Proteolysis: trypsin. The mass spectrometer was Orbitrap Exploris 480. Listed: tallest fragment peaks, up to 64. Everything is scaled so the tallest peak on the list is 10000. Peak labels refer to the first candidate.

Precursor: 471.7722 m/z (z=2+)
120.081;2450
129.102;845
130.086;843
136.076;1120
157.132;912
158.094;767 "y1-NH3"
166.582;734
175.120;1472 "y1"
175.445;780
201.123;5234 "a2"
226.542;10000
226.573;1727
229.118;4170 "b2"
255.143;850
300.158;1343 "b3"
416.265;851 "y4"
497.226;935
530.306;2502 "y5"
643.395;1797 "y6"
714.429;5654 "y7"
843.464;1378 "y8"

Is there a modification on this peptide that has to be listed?
No, there is none to report.

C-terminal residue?
Residue: arginine (R).

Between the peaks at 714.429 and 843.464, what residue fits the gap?
The distance between the peaks is 129.035, which fits the residue mass of glutamate (E), 129.043.

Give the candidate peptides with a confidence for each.
VEALNAIGR - very strong

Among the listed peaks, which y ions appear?
y1, y4, y5, y6, y7 and y8.

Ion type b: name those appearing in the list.
b2 and b3.

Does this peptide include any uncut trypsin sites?
Missed sites: 0.